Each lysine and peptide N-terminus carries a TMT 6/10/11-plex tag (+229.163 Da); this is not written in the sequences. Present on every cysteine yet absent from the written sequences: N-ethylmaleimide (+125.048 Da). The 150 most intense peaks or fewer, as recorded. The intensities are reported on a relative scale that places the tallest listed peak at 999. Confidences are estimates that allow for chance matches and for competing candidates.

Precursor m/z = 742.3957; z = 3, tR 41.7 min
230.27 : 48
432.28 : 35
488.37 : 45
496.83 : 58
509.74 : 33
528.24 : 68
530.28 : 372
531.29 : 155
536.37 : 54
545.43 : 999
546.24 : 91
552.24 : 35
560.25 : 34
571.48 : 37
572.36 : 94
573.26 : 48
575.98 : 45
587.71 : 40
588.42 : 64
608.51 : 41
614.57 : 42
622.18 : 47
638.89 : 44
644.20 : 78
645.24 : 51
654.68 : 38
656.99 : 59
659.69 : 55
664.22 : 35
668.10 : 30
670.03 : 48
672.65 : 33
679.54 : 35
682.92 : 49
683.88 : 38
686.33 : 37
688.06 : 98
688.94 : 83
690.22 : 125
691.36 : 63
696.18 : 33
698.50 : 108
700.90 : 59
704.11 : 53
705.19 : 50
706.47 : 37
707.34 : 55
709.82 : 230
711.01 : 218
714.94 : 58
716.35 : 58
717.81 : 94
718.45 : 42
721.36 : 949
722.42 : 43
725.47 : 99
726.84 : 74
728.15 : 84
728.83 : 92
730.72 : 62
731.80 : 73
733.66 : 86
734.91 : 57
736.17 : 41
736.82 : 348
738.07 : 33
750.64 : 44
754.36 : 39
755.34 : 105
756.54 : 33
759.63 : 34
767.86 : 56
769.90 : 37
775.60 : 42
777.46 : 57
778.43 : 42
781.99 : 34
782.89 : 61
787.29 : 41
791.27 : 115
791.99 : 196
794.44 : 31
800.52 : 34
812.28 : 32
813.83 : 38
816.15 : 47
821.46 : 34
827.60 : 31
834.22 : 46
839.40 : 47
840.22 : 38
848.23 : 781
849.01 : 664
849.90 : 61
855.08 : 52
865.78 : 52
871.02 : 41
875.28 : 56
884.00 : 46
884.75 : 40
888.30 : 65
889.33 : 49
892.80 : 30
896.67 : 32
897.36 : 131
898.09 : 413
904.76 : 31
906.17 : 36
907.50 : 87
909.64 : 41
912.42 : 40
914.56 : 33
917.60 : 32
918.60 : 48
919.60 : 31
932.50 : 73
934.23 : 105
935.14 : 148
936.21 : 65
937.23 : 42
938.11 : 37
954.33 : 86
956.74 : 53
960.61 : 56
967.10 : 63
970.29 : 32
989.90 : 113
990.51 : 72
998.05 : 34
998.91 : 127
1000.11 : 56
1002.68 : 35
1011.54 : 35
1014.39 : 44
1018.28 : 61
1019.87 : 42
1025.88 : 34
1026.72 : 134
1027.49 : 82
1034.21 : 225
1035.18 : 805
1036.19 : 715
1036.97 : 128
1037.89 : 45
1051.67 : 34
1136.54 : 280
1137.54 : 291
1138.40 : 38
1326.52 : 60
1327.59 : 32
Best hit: QGDKSDCTYIVLSGR (almost certain)
Calculated monoisotopic mass: 2224.1564 Da
Share of listed intensity explained: 19%
Source protein: Patatin-like phospholipase domain-containing protein 7 (Pnpla7, A2AJ88)
Residues: 628-642
Taxon: Mus musculus
Residues the ladder does not order: Q1-D3, K4-D6, C7-T8, I10-V11, S13-R15
Peak identities:
y4+	432.28
b3+	530.28
b6++	545.43
b8++	709.82
b9++	791.27
b10++ or y12++	848.23
b12++	954.33
y9+	1136.54

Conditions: The sample under study is from Mus musculus. The digestion used trypsin. Acquired on LTQ Orbitrap Velos with CID. Expect fragment mass errors of up to 0.5 m/z.